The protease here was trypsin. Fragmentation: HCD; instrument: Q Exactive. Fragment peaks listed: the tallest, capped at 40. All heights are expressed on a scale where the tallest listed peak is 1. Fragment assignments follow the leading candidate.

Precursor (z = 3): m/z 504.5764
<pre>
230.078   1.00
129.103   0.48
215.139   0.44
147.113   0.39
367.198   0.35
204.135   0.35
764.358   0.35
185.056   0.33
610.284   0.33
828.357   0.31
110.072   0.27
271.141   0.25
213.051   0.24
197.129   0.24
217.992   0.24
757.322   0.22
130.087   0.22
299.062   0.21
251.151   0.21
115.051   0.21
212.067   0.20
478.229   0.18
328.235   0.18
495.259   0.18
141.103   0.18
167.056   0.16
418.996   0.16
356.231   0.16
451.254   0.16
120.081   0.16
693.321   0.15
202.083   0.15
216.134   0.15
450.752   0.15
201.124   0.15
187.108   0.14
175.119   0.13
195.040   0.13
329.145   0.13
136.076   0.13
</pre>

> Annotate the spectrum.
147.11,y1 +K
204.14,y2 +G
367.20,y3 +Y
495.26,y4 +Q
610.28,y5 +D
757.32,y6 +M(ox)
828.36,y7 +A
230.08,b2 +DN
329.15,b3 +V
129.10,y1-H2O
130.09,y1-NH3
187.11,y2-NH3
478.23,y4-NH3
693.32,y6-CH4SO
764.36,y7-CH4SO
212.07,b2-H2O
213.05,b2-NH3
202.08,a2
328.24,int. K(gg)I-CO
356.23,int. K(gg)I
136.08,imm. Y

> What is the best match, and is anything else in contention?
DNVK(gg)IAM(ox)DQYGK, very strong

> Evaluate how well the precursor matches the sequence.
The error is -0.8 ppm relative to the theoretical m/z of 504.5768.

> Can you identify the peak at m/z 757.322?
The identity of the m/z 757.322 peak is y6: the last 6 residues (MDQYGK), charge 1+.